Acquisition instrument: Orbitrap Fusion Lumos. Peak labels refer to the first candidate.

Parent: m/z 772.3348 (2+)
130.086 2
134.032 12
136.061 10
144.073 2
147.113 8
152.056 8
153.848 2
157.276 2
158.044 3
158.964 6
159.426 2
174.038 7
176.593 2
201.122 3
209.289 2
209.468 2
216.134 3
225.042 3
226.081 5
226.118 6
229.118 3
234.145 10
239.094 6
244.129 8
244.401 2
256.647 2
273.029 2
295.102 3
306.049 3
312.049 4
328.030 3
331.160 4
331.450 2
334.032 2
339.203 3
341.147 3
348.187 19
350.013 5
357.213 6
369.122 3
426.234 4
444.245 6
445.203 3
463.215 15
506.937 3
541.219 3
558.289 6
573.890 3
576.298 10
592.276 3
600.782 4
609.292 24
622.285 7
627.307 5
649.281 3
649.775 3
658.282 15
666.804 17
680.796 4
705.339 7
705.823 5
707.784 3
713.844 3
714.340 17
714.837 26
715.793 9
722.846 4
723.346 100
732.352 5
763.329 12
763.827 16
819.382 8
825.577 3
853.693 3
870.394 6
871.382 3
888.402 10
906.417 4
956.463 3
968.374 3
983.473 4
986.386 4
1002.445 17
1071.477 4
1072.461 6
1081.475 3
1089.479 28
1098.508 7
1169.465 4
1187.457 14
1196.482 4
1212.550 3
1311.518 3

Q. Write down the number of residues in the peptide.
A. A total of 13 residues.

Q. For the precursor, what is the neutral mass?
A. The neutral mass is 1542.655 Da, from (m/z − 1.00728) × 2.

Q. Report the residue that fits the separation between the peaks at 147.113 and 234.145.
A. Here the gap is 87.032, a match for serine (S) with its residue mass of 87.032.

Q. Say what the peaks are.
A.
| m/z | ion |
|---|---|
| 147.11 | y1+ |
| 234.15 | y2+ |
| 348.19 | y3+ |
| 463.22 | y4+ |
| 576.30 | y5+ |
| 705.34 | y6+ |
| 819.38 | y7+ |
| 986.39 | y8+ |
| 1187.46 | y10+ |
| 658.28 | y11++ |
| 715.79 | y12++ |
| 229.12 | b2+ |
| 357.21 | b3+ |
| 444.25 | b4+ |
| 558.29 | b5+ |
| 968.37 | b8+ |
| 1196.48 | b10+ |
| 130.09 | y1-NH3+ |
| 216.13 | y2-H2O+ |
| 331.16 | y3-NH3+ |
| 445.20 | y4-H2O+ |
| 888.40 | y8-H3PO4+ |
| 1002.45 | y9-H3PO4+ |
| 1089.48 | y10-H3PO4+ |
| 609.29 | y11-H3PO4++ |
| 666.80 | y12-H3PO4++ |
| 339.20 | b3-H2O+ |
| 426.23 | b4-H2O+ |
| 627.31 | b6-H3PO4+ |
| 870.39 | b8-H3PO4+ |
| 983.47 | b9-H3PO4+ |
| 1098.51 | b10-H3PO4+ |
| 1212.55 | b11-H3PO4+ |
| 201.12 | a2+ |
| 723.35 | precursor-H3PO4++ |
| 763.33 | precursor-H2O++ |
| 763.83 | precursor-NH3++ |
| 244.13 | internal DK |

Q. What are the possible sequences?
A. IDKSNS[Phospho]NELDNSK
Assignment confidence: 99%